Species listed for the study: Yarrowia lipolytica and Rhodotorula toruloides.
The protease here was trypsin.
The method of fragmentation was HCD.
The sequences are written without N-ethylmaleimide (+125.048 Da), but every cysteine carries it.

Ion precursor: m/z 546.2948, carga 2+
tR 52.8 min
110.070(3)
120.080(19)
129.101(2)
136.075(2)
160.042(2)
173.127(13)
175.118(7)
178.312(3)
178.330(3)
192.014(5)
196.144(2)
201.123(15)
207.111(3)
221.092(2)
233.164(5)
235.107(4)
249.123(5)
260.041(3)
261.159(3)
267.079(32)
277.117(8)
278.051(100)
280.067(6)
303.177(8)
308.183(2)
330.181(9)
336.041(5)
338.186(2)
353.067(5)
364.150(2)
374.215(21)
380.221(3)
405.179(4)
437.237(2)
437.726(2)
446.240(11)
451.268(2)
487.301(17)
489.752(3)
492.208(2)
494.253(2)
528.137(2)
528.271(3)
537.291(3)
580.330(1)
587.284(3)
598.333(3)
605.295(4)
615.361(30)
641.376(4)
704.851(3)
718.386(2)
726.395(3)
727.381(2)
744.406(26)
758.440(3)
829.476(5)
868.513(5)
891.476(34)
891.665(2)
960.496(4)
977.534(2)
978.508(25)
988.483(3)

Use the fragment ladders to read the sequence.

Precursor at m/z 546.2948 and 2+, hence neutral mass 1090.575 Da.

y ions read from the C-terminal end; the starting point is water plus a proton (19.018):
y1 175.118: +156.100 = R
y2 303.177: +128.059 = Q
y3 374.215: +71.038 = A
y4 487.301: +113.086 = L/I
y5 615.361: +128.060 = Q
y6 744.406: +129.045 = E
y7 891.476: +147.070 = F
y8 978.508: +87.032 = S
From the last y ion to the whole peptide (MH+): 113.07 = L/I

b-ion series, N-terminus onward, starting at 1.007 (a proton):
b2 201.123: +200.116 = a gap that may be L/I + S, or T + V (this step gives no order)
b(n) 605.295: +404.172 = a stretch of undetermined residues
b(n) 718.386: +113.091 = L/I
End of the b ladder to MH+ - H2O: 355.19 = a stretch of undetermined residues

The peptide matched here is LSFEQIAQR; its mass is calculated as 1090.577 Da. The steps do not tell L from I, so the letters chosen there are not shown by the ladders.

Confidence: 99%
Annotation: 891.476 -> y7, 615.361 -> y5, 744.406 -> y6, 978.508 -> y8, 374.215 -> y3, 120.080 -> immonium F, 487.301 -> y4, 201.123 -> b2, 173.127 -> a2, 446.240 -> y7(2+), 330.181 -> b3-H2O, 303.177 -> y2, 277.117 -> internal FE, 175.118 -> y1, 249.123 -> internal FE-CO, 235.107 -> internal SF, 405.179 -> internal FEQ, 960.496 -> y8-H2O, 605.295 -> b5, 598.333 -> y5-NH3, 537.291 -> p-H2O(2+), 489.752 -> y8(2+), 207.111 -> internal SF-CO, 587.284 -> b5-H2O, 726.395 -> y6-H2O, 718.386 -> b6, 437.726 -> y7-NH3(2+), 437.237 -> y7-H2O(2+), 308.183 -> y5(2+), 492.208 -> internal SFEQ, 727.381 -> y6-NH3, 364.150 -> internal SFE